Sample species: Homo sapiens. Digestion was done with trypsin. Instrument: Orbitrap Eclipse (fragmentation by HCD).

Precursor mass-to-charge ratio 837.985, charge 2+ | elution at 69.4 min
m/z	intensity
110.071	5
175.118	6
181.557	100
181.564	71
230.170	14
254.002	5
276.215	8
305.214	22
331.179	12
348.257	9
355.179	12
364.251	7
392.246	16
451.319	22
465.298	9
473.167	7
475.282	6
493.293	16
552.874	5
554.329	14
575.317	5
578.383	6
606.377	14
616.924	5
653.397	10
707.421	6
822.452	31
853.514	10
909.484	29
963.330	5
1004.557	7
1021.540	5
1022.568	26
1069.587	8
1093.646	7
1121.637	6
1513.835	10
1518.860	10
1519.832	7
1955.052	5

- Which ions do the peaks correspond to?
  305.214 (cleaved tag) | 364.251 (a1) | 392.246 (b1) | 451.319 (y1) | 465.298 (a2) | 475.282 (b2-H2O) | 493.293 (b2) | 554.329 (y2) | 578.383 (a3) | 606.377 (b3) | 653.397 (y3) | 707.421 (b4) | 822.452 (b5) | 853.514 (y5) | 909.484 (b6) | 1004.557 (b7-H2O) | 1022.568 (b7) | 1069.587 (y7) | 1093.646 (a8) | 1121.637 (b8)

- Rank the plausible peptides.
  (tmtpro)-STLTDSLVCK(tmtpro), probability 0.99

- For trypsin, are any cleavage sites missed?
  Missed sites: 0.